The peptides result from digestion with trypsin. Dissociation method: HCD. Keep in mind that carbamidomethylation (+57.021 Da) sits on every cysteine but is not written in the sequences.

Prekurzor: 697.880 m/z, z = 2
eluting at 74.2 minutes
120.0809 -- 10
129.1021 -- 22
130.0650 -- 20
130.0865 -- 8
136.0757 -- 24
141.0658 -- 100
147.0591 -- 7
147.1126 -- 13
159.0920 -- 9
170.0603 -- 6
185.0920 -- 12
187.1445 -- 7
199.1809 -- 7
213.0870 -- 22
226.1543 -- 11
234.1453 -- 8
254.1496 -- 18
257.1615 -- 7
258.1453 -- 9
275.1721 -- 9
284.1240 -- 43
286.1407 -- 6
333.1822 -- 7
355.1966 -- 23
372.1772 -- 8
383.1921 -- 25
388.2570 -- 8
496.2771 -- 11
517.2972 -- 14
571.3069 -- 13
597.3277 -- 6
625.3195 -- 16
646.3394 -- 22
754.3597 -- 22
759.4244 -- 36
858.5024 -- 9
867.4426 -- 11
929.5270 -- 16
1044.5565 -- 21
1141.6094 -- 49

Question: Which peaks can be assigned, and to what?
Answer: 147.1126 y1; 275.1721 y2; 388.2570 y3; 517.2972 y4; 646.3394 y5; 759.4244 y6; 929.5270 y8; 1044.5565 y9; 1141.6094 y10; 571.3069 y10^2; 141.0658 b1; 254.1496 b2; 129.1021 y1-18; 130.0865 y1-17; 257.1615 y2-18; 258.1453 y2-17; 226.1543 a2; 185.0920 internal PD-28; 213.0870 internal PD; 284.1240 internal PDA; 286.1407 internal DAV; 372.1772 internal LEE; 383.1921 internal PDAV; 496.2771 internal PDAVL; 625.3195 internal PDAVLE

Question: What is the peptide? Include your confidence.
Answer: [Carbamyl]-PLPDAVLEELQK
Conf.: almost certain, 99%
Alternatives: none

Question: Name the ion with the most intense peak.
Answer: The signal at m/z 141.0658 is annotated b1: the first residue (P), charge 1+.